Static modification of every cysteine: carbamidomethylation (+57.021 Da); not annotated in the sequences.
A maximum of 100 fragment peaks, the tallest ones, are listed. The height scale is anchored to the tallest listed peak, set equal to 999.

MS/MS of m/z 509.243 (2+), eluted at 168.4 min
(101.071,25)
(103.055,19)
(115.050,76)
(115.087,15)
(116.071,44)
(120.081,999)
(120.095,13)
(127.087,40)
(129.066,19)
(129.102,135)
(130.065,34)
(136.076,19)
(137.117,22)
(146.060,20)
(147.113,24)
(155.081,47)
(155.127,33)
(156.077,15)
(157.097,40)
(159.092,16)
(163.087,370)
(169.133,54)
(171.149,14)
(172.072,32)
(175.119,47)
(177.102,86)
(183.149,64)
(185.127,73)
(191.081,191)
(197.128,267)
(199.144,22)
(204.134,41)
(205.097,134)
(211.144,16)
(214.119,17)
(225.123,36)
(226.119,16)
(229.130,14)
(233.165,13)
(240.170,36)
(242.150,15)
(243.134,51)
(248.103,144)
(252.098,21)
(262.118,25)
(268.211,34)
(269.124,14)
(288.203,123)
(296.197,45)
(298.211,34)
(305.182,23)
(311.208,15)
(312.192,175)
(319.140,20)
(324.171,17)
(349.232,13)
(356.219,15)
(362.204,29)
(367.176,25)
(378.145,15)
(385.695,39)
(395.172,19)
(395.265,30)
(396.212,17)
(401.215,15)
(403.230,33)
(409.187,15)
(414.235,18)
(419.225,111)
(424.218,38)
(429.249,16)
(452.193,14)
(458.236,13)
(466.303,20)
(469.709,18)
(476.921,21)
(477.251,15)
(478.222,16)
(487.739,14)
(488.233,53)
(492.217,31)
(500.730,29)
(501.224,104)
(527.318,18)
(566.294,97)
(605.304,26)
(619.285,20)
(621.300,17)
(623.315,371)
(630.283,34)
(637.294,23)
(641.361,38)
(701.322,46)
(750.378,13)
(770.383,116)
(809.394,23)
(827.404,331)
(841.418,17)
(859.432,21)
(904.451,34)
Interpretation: (+43.01)-FGFGFGGTGK
Posterior probability: 0.99
PTMs: carbamylation on the N-terminus
Molecular formula: C48H64N12O13
Calculated monoisotopic mass: 1016.4716 Da
Matched intensity: 59%
Backbone bonds with an ion: 9 of 9
From protein: ATP-dependent RNA helicase DDX1 (DDX1, Q92499)
Position in protein: 163-172
Order not shown by the fragments: none
Assignments:
| m/z | ion |
|---|---|
| 115.050 | GG internal |
| 120.081 | imm. F |
| 129.102 | y1-18 |
| 147.113 | y1 |
| 163.087 | a1 |
| 177.102 | GF-28 internal |
| 191.081 | b1 |
| 204.134 | y2 |
| 205.097 | GF internal |
| 248.103 | b2 |
| 262.118 | GFG internal |
| 305.182 | y3 |
| 319.140 | GFGG internal |
| 362.204 | y4 |
| 367.176 | a3 |
| 385.695 | y8^2+ |
| 395.172 | b3 |
| 401.215 | y5-18 |
| 409.187 | GFGF internal |
| 419.225 | y5 |
| 452.193 | b4 |
| 500.730 | precursor-17^2+ |
| 566.294 | y6 |
| 605.304 | y7-18 |
| 623.315 | y7 |
| 770.383 | y8 |
| 809.394 | y9-18 |
| 827.404 | y9 |

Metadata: organism=Homo sapiens. Sample details: material: cells; strain: 143B.TK- and its rho0 derivative (mixed); method: SILAC labelling, Q Exactive; silac mix: rho0 cells versus parental 143B.TK- cells. The digesting enzyme was trypsin. Fragmentation: HCD.